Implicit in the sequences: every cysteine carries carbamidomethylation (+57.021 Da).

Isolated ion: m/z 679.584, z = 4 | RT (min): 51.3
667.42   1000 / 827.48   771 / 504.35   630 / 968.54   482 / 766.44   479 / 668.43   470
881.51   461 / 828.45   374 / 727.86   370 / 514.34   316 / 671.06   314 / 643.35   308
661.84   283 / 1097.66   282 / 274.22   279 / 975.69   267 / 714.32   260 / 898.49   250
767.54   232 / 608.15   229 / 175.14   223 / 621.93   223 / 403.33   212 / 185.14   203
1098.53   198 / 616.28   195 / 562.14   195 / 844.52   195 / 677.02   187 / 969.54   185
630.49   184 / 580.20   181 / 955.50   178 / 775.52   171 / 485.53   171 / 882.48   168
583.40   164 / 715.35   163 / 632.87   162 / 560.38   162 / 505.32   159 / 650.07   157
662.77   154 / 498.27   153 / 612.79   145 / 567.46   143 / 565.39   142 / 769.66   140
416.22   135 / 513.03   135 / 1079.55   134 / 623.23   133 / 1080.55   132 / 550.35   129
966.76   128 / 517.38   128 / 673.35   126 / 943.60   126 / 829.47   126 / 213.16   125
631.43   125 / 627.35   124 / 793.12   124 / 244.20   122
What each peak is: y1 at 175.14, y2 at 274.22, y3 at 403.33, y4 at 504.35, y4+i at 505.32, b4 at 514.34, b10^2 at 565.39, b11^2 at 621.93, b5 at 643.35, y5 at 667.42, y5+i at 668.43, y11^2 at 673.35, b12-H2O^2 at 677.02, b6 at 714.32, y6 at 766.44, y6+i at 767.54, b7 at 827.48, b7+i at 828.45, y7 at 881.51, y7+i at 882.48, b8 at 955.50, y8 at 968.54, y8+i at 969.54, b17^2 at 975.69, y9-H2O at 1079.55, y9 at 1097.66, y9+i at 1098.53
Best candidate: ERDIEALKSSLQTM[Oxidation]ESDVYTEVR [confident]
Modified residues: oxidation on M14 | Explained intensity: 58% | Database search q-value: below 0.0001 | Species: Mus musculus | Residues whose order the peaks leave open: E1-I4, T13-M14

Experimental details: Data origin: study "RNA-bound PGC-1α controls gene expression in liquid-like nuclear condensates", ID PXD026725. Species: Mus musculus. Enzyme used for proteolysis: trypsin. The fragment scans are low resolution (about ±0.5 m/z).